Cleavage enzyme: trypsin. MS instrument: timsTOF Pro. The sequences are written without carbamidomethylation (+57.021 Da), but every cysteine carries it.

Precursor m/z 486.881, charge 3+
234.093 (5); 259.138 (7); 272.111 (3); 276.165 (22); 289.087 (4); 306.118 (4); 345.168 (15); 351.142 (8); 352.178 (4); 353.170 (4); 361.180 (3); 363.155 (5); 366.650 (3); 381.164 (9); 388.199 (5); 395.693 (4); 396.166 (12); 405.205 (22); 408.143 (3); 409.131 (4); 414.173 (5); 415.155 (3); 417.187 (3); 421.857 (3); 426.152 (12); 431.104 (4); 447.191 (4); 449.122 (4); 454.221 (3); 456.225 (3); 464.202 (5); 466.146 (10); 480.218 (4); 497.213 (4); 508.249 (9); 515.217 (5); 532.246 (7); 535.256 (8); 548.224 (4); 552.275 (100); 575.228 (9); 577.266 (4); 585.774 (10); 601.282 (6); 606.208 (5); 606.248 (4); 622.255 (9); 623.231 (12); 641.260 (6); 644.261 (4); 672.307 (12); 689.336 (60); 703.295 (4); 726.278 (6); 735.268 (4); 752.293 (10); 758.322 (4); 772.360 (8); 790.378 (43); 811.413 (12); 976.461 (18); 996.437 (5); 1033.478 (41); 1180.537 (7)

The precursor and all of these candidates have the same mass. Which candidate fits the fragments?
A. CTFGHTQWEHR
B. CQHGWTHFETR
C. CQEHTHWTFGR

The answer is B, CQHGWTHFETR. b and y ions matched to peaks: 0 for A, 11 for B and 1 for C.

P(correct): 0.99
Assigned peaks:
- y2-NH3, 259.14
- y2, 276.17
- y5²⁺, 345.17
- HGW internal, 381.16
- y6²⁺, 395.69
- HFE-H2O internal, 396.17
- y3, 405.21
- b3-H2O, 408.14
- b3-NH3, 409.13
- HFE internal, 414.17
- b3, 426.15
- b4-NH3, 466.15
- y7-NH3²⁺, 480.22
- y4-NH3, 535.26
- y4, 552.28
- y9-NH3²⁺, 577.27
- y9²⁺, 585.77
- y5-NH3, 672.31
- y5, 689.34
- b6-H2O, 752.29
- y6-H2O, 772.36
- y6, 790.38
- y7, 976.46
- y8, 1033.48